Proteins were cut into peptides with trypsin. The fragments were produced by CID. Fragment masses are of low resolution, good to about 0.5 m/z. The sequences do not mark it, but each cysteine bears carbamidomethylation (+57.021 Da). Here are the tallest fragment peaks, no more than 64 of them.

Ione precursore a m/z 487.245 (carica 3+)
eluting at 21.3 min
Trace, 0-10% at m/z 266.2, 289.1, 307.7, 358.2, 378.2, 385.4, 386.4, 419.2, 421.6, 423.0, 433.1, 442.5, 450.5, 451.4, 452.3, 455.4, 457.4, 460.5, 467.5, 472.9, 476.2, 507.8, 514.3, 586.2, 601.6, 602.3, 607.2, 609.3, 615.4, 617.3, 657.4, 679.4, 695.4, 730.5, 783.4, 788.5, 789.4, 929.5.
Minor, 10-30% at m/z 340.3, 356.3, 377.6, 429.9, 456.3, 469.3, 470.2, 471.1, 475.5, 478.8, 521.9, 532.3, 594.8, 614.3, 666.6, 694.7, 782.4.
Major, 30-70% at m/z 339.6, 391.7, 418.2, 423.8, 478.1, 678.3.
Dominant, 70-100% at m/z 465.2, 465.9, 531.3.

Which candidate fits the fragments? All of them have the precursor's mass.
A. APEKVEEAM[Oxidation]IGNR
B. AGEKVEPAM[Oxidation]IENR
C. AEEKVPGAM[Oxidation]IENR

Option B: AGEKVEPAM[Oxidation]IENR.

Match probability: 0.99
Interpreted peaks:
ion	m/z
y2	289.1
y3	418.2
y4	531.3
y4 2+	266.2
y5	678.3
y5 2+	339.6
y7 2+	423.8
y11 2+	666.6
b6	614.3
b6 2+	307.7
b7 2+	356.3
b8	782.4
b8 2+	391.7
b9	929.5
b9 2+	465.2
b10 2+	521.9
y4-NH3	514.3
b9-H2O 2+	456.3
a4	358.2
y3 iso1	419.2
y4 iso1	532.3
b6 iso1	615.4
y5 iso1	679.4
b8 iso1	783.4